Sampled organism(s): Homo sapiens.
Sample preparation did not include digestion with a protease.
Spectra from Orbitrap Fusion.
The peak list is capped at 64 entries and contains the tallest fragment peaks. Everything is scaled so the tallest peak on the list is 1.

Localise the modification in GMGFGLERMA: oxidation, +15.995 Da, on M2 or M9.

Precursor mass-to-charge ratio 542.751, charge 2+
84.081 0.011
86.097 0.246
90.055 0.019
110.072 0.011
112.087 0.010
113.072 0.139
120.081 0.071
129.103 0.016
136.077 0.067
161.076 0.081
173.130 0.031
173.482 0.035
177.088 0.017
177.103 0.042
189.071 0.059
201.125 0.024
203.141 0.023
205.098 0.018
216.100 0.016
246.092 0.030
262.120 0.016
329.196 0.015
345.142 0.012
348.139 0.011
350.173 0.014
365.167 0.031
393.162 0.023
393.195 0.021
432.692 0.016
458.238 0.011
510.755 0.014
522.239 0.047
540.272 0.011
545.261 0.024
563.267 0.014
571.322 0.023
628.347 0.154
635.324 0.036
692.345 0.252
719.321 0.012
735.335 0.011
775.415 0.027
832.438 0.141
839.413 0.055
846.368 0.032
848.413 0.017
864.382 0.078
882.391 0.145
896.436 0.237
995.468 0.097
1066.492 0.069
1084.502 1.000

The site is M9, and the peptide is written GMGFGLERM[Oxidation]A. Checked against b2 at 189.071, y6 at 692.345 and y8 at 896.436: M9 fits, no fit for M2.

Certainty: confident
Peak identities:
1084.502 parent
692.345 y6
86.097 immonium L/I
896.436 y8
628.347 y6-CH4SO
832.438 y8-CH4SO
161.076 a2
120.081 immonium F
189.071 b2
839.413 y7
522.239 y4
635.324 y5
365.167 a4
246.092 b3
775.415 y7-CH4SO
545.261 b6-H2O
571.322 y5-CH4SO
393.162 b4
393.195 y3
90.055 y1
848.413 b8
262.120 internal GFG
329.196 y3-CH4SO
563.267 b6
510.755 parent-CH4SO++
458.238 y4-CH4SO
112.087 immonium R-NH3